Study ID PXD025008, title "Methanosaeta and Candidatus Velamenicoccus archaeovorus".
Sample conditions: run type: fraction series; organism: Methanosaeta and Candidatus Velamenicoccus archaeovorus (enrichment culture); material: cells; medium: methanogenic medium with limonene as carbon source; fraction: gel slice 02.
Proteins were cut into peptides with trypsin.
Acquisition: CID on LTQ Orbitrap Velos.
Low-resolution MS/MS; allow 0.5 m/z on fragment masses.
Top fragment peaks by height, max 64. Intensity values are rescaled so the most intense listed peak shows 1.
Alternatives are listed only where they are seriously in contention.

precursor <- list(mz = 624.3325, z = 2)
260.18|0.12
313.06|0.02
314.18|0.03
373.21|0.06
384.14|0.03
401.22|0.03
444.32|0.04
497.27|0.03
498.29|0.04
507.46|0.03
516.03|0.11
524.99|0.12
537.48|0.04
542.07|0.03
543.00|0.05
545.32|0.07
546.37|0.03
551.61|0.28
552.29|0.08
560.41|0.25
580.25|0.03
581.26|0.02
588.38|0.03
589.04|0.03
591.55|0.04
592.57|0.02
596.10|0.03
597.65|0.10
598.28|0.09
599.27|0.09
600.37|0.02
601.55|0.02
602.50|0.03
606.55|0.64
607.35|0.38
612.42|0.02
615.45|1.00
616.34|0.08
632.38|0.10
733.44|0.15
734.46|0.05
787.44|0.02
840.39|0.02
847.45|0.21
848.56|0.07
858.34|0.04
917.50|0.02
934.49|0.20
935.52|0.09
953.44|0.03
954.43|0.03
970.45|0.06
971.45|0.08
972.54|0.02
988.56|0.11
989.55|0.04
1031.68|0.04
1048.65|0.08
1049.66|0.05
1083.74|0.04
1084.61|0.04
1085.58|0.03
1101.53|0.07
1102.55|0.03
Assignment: GAANSNTSTAILK (prob. 0.99)
Mods: none | Chemical formula: C51H90N16O20 | Theoretical neutral mass: 1246.6517 Da | Mass error: -1.0 ppm | Bonds covered: 9 of 12 | Measured neutral mass: 1246.650 Da | Order not shown by the fragments: G1-A2, A10-I11, L12-K13
Fragment assignments:
| m/z | ion |
|---|---|
| 260.18 | y2 |
| 314.18 | b4 |
| 384.14 | b5-NH3 |
| 401.22 | b5 |
| 444.32 | y4 |
| 497.27 | b6-H2O |
| 524.99 | y10²⁺ |
| 545.32 | y5 |
| 546.37 | y5 M+1 |
| 560.41 | y11²⁺ |
| 598.28 | b7-H2O |
| 615.45 | precursor-H2O²⁺ |
| 632.38 | y6 |
| 733.44 | y7 |
| 734.46 | y7 M+1 |
| 847.45 | y8 |
| 848.56 | y8 M+1 |
| 858.34 | b10-NH3 |
| 917.50 | y9-NH3 |
| 934.49 | y9 |
| 935.52 | y9 M+1 |
| 970.45 | b11-H2O |
| 971.45 | b11-NH3 |
| 972.54 | b11-NH3 M+1 |
| 988.56 | b11 |
| 989.55 | b11 M+1 |
| 1048.65 | y10 |
| 1049.66 | y10 M+1 |